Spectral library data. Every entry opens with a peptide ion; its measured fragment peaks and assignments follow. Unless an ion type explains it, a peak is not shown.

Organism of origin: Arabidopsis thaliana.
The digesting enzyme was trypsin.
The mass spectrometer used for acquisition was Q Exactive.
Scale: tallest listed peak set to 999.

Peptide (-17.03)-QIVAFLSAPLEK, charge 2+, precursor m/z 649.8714
m/z 324.192, intensità 999 = b3
m/z 486.293, intensità 769 = y4
m/z 120.081, intensità 663 = F immonium
m/z 395.229, intensità 539 = b4
m/z 644.362, intensità 347 = y6
m/z 757.445, intensità 239 = y7
m/z 129.102, intensità 235 = y1-H2O
m/z 340.187, intensità 205 = internal PLE
m/z 211.144, intensità 180 = internal PL
m/z 276.155, intensità 164 = y2
m/z 183.150, intensità 163 = internal PL-CO
m/z 557.330, intensità 162 = y5
m/z 296.197, intensità 156 = a3
m/z 191.118, intensità 140 = internal AF-CO
m/z 258.144, intensità 135 = y2-H2O
m/z 147.113, intensità 119 = y1
m/z 130.086, intensità 88 = y1-NH3
m/z 904.518, intensità 88 = y8
m/z 197.128, intensità 87 = a2
m/z 233.165, intensità 83 = internal FL-CO
m/z 219.114, intensità 68 = internal AF
m/z 143.118, intensità 60 = internal VA-CO
m/z 171.113, intensità 47 = internal VA
m/z 389.241, intensità 44 = y3
m/z 102.056, intensità 44 = E immonium
m/z 173.129, intensità 39 = internal LS-CO
m/z 201.124, intensità 32 = internal LS
m/z 367.234, intensità 29 = a4
m/z 225.123, intensità 25 = b2
m/z 101.072, intensità 25 = Q immonium
m/z 256.128, intensità 13 = internal SAP
m/z 261.161, intensità 12 = internal FL
m/z 468.282, intensità 11 = y4-H2O
Conf.: 99%